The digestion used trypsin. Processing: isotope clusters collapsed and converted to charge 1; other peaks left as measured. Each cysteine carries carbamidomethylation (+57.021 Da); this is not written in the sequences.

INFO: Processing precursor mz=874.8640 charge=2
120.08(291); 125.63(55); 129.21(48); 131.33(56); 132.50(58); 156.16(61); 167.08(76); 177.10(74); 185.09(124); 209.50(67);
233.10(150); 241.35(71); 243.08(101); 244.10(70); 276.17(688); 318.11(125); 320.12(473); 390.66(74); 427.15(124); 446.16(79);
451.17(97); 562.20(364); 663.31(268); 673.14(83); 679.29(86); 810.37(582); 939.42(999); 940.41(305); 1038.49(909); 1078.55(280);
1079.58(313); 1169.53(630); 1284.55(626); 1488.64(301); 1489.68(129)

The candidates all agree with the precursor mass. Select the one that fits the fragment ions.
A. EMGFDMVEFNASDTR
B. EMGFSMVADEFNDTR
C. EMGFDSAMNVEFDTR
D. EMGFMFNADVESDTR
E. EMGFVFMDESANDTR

A: EMGFDMVEFNASDTR. Counting the matched b and y ions gives 9 for A, 4 for B, 5 for C, 4 for D and 5 for E.

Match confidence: 0.99
Assigned peaks:
120.08 imm(F)
233.10 a2
243.08 b2-H2O
276.17 y2
318.11 b3
320.12 internal GFD
562.20 b5-H2O
663.31 y6
810.37 y7
939.42 y8
1038.49 y9
1169.53 y10
1284.55 y11
1488.64 y13